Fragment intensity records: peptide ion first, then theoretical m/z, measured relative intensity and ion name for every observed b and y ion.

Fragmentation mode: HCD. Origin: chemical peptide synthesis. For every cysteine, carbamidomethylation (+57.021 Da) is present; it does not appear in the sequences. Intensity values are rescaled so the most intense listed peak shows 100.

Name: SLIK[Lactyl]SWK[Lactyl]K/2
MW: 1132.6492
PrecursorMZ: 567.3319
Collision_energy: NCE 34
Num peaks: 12
147.113 31 y1
201.123 60 b2
314.207 22 b3
347.229 39 y2
410.732 5 y5^2+
467.274 18 y6^2+
514.324 3 b4
533.308 22 y3
620.340 85 y4
787.435 3 b6
820.456 100 y5
933.540 66 y6

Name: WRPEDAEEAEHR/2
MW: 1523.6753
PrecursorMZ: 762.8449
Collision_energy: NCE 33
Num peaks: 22
175.119 61 y1
312.178 79 y2
343.188 51 b2
441.220 3 y3
512.258 18 y4
569.283 8 b4
591.755 17 y10^2+
641.300 13 y5
669.805 6 y11^2+
675.789 3 b11^2+
684.310 56 b5
755.347 12 b6
770.343 3 y6
841.380 53 y7
884.390 9 b7
956.407 15 y8
1013.432 13 b8
1084.469 6 b9
1085.449 7 y9
1182.502 100 y10
1213.512 57 b10
1350.571 23 b11

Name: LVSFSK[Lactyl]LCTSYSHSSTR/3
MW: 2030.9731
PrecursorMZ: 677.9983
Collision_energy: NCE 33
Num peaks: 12
175.119 100 y1
213.160 59 b2
300.192 23 b3
363.199 24 y3
450.231 33 y4
513.236 28 y9^2+
587.290 39 y5
674.322 41 y6
837.385 29 y7
866.902 11 y14^2+
924.417 67 y8
1025.465 82 y9

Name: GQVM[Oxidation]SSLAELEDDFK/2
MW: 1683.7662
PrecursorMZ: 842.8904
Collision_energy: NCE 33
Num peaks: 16
147.113 23 y1
186.087 100 b2
285.156 35 b3
294.181 38 y2
409.208 19 y3
432.191 6 b4
524.235 21 y4
653.278 25 y5
766.362 40 y6
895.404 25 y7
966.441 52 y8
1079.526 39 y9
1166.558 36 y10
1253.590 65 y11
1400.625 20 y12
1499.693 7 y13

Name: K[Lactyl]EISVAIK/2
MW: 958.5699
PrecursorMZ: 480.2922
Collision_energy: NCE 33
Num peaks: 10
147.113 100 y1
260.197 24 y2
330.166 31 b2
331.234 39 y3
430.302 21 y4
530.282 47 b4
629.350 23 b5
630.419 64 y6
700.388 21 b6
759.461 49 y7

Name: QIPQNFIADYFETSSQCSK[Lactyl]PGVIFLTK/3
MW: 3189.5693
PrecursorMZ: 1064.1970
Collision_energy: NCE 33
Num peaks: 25
147.113 9 y1
242.150 9 b2
248.160 21 y2
339.203 1 b3
361.245 13 y3
437.773 3 y8^2+
467.261 1 b4
508.313 31 y4
537.832 2 y9^2+
581.304 1 b5
621.397 21 y5
720.465 2 y6
728.373 7 b6
777.487 5 y7
841.457 6 b7
874.540 100 y8
912.494 3 b8
1027.521 7 b9
1074.656 8 y9
1161.688 13 y10
1190.584 6 b10
1232.109 1 y21^2+
1236.063 1 b21^2+
1337.652 2 b11
1466.695 2 b12

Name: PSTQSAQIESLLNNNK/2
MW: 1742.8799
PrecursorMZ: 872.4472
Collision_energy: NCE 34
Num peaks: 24
147.113 23 y1
185.092 62 b2
261.156 39 y2
286.140 34 b3
375.199 47 y3
414.198 54 b4
489.242 100 y4
501.230 22 b5
572.267 20 b6
602.326 74 y5
700.326 38 b7
715.410 24 y6
802.442 65 y7
813.410 26 b8
931.484 93 y8
942.453 17 b9
1029.485 8 b10
1044.568 67 y9
1142.569 6 b11
1172.627 45 y10
1243.664 66 y11
1330.696 78 y12
1458.755 15 y13
1646.834 14 y15

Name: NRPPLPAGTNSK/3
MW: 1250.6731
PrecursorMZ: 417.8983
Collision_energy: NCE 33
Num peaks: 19
136.079 1 b2^2+
147.113 5 y1
184.606 15 b3^2+
233.132 10 b4^2+
234.145 13 y2
271.151 100 b2
289.674 1 b5^2+
337.677 38 y7^2+
338.200 1 b6^2+
348.188 14 y3
368.204 92 b3
373.719 1 b7^2+
449.235 8 y4
465.257 2 b4
506.257 44 y5
577.294 64 y6
578.341 58 b5
674.347 59 y7
787.431 1 y8

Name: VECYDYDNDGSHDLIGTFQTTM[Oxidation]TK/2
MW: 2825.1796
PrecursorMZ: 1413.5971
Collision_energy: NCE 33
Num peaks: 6
229.118 100 b2
395.196 99 y3
496.244 67 y4
597.291 60 y5
872.418 67 y7
1030.487 50 y9

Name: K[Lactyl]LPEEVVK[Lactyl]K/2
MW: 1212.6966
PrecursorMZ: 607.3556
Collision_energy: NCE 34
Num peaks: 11
147.113 8 y1
314.207 12 b2
347.229 24 y2
411.260 1 b3
446.297 16 y3
450.755 32 y7^2+
545.366 8 y4
674.408 15 y5
803.451 12 y6
900.504 100 y7
1013.588 3 y8

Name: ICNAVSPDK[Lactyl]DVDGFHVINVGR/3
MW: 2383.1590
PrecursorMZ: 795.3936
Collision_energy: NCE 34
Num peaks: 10
175.119 100 y1
232.140 9 y2
445.252 14 y4
558.336 20 y5
794.463 13 y7
870.439 30 y15^2+
913.955 18 y16^2+
998.553 21 y9
1113.580 33 y10
1327.675 25 y12

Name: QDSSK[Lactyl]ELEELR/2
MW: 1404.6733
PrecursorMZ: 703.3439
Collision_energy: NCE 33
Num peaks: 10
175.119 65 y1
244.093 18 b2
288.203 100 y2
417.246 16 y3
546.288 23 y4
659.372 33 y5
788.415 48 y6
988.531 17 y7
1075.563 16 y8
1162.595 35 y9

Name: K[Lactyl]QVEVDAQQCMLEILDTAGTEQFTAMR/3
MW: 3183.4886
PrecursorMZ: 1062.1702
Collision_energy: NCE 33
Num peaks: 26
175.119 21 y1
306.159 10 y2
329.182 32 b2
377.189 17 y6^2+
377.197 17 y3
428.250 18 b3
478.244 18 y4
549.775 11 b9^2+
557.293 21 b4
625.313 12 y5
656.361 26 b5
753.371 24 y6
771.388 19 b6
842.425 10 b7
882.414 11 y7
970.484 23 b8
983.461 20 y8
986.971 21 b16^2+
1040.483 100 y9
1098.543 12 b9
1111.520 36 y10
1212.568 32 y11
1327.595 49 y12
1440.679 35 y13
1553.763 5 y14
1682.805 7 y15

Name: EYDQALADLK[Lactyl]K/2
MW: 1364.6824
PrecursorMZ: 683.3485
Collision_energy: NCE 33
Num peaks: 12
147.113 27 y1
293.113 10 b2
347.229 68 y2
408.140 5 b3
460.313 36 y3
575.340 47 y4
607.236 9 b5
646.377 100 y5
759.461 97 y6
830.498 78 y7
958.557 11 y8
1073.584 50 y9